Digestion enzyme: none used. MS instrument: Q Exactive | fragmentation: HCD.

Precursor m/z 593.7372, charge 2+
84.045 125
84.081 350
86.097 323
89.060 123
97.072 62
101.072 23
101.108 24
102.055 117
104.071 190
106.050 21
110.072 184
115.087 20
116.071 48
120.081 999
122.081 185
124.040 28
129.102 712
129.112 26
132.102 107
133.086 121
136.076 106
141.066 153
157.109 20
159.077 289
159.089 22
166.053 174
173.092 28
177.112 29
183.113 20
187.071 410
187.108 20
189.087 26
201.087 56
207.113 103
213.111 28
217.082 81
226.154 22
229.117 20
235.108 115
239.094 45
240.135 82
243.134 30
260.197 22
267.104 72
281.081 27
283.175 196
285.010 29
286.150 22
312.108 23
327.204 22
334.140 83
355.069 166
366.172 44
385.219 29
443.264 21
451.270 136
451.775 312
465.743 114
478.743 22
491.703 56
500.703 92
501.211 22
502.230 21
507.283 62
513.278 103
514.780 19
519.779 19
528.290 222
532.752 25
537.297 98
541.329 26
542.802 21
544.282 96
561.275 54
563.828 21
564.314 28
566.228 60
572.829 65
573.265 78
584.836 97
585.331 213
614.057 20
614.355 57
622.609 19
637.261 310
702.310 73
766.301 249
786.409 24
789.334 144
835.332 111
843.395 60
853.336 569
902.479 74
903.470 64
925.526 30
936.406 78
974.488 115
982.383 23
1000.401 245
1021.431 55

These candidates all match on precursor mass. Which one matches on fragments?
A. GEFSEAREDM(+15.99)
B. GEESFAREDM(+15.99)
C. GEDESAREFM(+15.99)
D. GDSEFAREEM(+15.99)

Choice A, GEFSEAREDM(+15.99).

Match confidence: almost certain, 99%
Marked peaks:
y1+ +M(+15.99) 166.053
y2+ +D 281.081
y4+ +RE 566.228
y5+ +A 637.261
y6+ +E 766.301
y7+ +S 853.336
y8+ +F 1000.401
y8++ 500.703
b2+ +GE 187.071
b3+ +F 334.140
b9+ 1021.431
y2-CH4SO+ 217.082
y5-CH4SO+ 573.265
y6-CH4SO+ 702.310
y7-CH4SO+ 789.334
y7-H2O+ 835.332
y8-CH4SO+ 936.406
y8-H2O+ 982.383
y8-H2O++ 491.703
a2+ 159.077
Imm-E-H2O 84.045
Imm-E 102.055
Imm-F 120.081
Imm-R 129.112